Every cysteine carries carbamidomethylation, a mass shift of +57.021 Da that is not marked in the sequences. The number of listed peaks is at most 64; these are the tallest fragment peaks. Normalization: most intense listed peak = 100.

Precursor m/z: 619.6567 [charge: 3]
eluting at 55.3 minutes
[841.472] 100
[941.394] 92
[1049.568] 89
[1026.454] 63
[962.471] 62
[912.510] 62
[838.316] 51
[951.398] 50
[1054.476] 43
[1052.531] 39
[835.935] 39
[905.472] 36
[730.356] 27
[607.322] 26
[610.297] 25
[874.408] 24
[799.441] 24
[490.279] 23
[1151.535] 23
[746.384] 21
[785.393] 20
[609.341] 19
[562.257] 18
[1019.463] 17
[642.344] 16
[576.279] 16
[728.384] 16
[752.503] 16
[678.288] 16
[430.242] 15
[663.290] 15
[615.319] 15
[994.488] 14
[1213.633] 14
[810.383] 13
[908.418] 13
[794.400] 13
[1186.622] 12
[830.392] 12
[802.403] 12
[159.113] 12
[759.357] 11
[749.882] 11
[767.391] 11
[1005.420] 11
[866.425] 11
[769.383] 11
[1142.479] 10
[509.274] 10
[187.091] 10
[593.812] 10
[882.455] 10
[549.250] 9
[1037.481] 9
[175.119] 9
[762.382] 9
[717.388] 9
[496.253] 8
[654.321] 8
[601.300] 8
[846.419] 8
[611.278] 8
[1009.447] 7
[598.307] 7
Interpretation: SVTATNPHHAPGWIAAAR (firm)
PTMs: none
Elemental formula: C82H125N27O23
Monoisotopic mass: 1855.9442 Da
Bonds covered: 9 of 17
Protein match: Putative U5 snRNP-associated subunit (BN1205_044160, V5BCT2)
Protein positions: 366-383
Precursor neutral mass: 1855.948 Da
Order not shown by the fragments: S1-V2, T5-N6, P11-A17
Fragment ions:
m/z 159.113: a2
m/z 175.119: y1
m/z 593.812: y11^2
m/z 642.344: y12^2
m/z 654.321: b7-NH3
m/z 749.882: y14^2
m/z 762.382: b15-NH3^2
m/z 785.393: y15^2
m/z 835.935: y16^2
m/z 841.472: y8
m/z 912.510: y9
m/z 1049.568: y10
m/z 1186.622: y11

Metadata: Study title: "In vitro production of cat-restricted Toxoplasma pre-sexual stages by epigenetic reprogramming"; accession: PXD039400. Species in the dataset: Homo sapiens and Toxoplasma gondii RH. enzyme=trypsin. Instrument used: Q Exactive HF.